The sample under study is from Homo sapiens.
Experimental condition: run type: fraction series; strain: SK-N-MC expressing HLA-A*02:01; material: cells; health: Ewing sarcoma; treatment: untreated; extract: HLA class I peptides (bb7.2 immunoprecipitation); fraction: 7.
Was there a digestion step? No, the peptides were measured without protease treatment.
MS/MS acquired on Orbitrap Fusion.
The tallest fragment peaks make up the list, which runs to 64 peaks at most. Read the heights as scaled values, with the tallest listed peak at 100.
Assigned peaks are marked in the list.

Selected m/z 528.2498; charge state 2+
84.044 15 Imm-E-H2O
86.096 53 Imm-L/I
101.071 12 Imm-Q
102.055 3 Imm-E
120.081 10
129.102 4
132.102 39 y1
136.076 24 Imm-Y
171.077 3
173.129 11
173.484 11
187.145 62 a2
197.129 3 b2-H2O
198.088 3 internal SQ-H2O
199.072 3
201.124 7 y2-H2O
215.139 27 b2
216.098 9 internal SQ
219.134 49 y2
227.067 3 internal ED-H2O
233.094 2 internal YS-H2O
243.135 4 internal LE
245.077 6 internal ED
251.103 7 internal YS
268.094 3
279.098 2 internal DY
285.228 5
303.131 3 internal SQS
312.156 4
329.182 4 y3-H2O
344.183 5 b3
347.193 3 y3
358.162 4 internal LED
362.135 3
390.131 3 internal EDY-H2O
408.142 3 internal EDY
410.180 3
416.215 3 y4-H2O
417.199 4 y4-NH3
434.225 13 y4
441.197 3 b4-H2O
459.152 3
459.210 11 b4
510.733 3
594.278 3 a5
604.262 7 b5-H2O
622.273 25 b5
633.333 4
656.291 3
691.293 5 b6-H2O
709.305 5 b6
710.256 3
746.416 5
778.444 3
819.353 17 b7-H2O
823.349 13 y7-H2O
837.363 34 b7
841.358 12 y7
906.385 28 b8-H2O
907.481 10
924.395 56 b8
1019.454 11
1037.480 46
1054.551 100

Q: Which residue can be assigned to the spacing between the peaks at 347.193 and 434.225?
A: The gap comes to 87.032. The residue that fits is serine (S), residue mass 87.032.

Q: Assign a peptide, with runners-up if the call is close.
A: TLEDYSQSL
Confidence: 0.99
Competing matches: none close

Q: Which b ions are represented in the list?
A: b2, b3, b4, b5, b6, b7 and b8.

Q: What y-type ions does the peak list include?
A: y1, y2, y3, y4 and y7.

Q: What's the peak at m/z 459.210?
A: It is b4 at m/z 459.210: the first 4 residues (TLED), charge 1+.